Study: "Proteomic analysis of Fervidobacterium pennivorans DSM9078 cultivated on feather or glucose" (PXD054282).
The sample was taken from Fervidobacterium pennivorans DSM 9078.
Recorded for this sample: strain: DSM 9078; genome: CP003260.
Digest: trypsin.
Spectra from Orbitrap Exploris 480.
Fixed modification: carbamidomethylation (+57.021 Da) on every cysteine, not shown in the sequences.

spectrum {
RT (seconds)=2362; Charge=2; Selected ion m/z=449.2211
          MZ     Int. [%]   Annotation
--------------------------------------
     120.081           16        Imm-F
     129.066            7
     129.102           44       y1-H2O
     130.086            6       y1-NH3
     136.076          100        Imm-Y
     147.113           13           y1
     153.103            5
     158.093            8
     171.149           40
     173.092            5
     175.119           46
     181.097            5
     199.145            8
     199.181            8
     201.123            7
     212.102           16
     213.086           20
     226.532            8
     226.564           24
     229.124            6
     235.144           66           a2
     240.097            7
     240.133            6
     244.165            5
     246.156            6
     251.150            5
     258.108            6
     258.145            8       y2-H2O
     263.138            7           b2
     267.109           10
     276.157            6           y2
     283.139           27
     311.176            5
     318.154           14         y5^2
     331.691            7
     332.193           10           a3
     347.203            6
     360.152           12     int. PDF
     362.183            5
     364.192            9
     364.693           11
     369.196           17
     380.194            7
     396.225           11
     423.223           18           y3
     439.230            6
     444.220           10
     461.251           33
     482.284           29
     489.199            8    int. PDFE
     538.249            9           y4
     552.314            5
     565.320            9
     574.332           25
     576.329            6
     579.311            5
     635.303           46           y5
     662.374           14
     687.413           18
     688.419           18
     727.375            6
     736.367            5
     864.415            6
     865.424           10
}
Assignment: YVPDFEK (almost certain, 98%)
Molecular formula: C43H60N8O13
Calculated monoisotopic mass: 896.4280 Da
Intensity explained: 40%
Cleavages seen: 5 of 6
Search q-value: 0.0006
From protein: ABC-type dipeptide transport system, periplasmic component (Ferpe_1837, H9UEE5)
Location: 498-504
Organism: Fervidobacterium pennivorans
Neutral mass: 896.428 Da
Peptide ends: one end was not made by the enzyme
Order not fixed by the main ion series: Y1-V2